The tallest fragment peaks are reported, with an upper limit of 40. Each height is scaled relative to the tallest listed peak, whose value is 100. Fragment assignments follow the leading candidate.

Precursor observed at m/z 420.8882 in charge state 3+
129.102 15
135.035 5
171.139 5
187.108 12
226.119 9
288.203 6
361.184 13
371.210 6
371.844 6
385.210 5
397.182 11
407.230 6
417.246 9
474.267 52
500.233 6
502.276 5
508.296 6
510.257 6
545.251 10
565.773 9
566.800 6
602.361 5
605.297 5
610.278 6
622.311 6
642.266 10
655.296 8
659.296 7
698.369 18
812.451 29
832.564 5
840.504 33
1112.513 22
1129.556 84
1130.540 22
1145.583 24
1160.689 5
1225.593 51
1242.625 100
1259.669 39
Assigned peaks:
m/z 288.203: y2
m/z 397.182: b3-NH3
m/z 417.246: y3
m/z 474.267: y4
m/z 502.276: y8++
m/z 545.251: b4
m/z 566.800: y9++
m/z 602.361: y5
m/z 642.266: b5-NH3
m/z 659.296: b5
m/z 1112.513: b9-NH3
m/z 1129.556: b9
Call: QERMNKGERL, probability 99%
Bonds covered: 8 of 9
Taxon: Homo sapiens
Observed mass: 1259.643 Da

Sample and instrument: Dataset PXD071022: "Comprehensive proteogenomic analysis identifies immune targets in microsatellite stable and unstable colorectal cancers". Sample organism: Homo sapiens. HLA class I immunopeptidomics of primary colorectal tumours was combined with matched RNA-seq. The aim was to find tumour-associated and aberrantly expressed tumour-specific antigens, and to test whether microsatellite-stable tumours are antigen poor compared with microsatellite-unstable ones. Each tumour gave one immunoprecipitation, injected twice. No enzymatic digestion preceded the measurement of these peptides. Acquired on Orbitrap Ascend.